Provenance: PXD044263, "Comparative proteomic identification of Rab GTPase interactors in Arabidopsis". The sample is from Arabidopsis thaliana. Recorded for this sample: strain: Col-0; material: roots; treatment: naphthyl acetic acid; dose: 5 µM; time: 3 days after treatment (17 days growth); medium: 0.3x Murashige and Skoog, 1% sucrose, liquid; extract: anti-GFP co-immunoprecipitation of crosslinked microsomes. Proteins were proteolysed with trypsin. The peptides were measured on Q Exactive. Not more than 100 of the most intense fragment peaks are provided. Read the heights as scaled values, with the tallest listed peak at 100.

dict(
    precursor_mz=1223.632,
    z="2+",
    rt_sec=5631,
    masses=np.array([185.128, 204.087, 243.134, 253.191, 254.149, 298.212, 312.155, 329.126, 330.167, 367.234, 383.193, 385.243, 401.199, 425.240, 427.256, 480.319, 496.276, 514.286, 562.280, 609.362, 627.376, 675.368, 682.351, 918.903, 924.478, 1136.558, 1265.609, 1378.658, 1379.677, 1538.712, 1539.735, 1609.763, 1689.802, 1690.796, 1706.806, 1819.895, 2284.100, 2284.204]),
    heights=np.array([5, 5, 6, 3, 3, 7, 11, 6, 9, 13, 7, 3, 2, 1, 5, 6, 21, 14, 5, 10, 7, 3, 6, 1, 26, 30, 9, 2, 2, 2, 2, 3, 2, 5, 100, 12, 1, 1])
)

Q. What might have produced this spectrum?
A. AIIESLLPAC[+57.0215]IEPDLETATSFR
Probability: 0.99
Runners-up: none

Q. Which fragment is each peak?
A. 1706.806 y15; 1136.558 y10; 924.478 y8; 496.276 b5-H2O; 514.286 b5; 1819.895 y16; 312.155 int. IES-H2O; 609.362 b6-H2O; 330.167 int. IES; 1265.609 y11; 627.376 b6; 298.212 b3; 682.351 y6; 243.134 int. IE; 329.126 int. PAC[+57.0215]; 185.128 b2; 427.256 b4; 1609.763 y14; 1538.712 y13

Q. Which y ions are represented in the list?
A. y6, y8, y10, y11, y13, y14, y15 and y16.

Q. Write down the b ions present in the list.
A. b2, b3, b4, b5 and b6.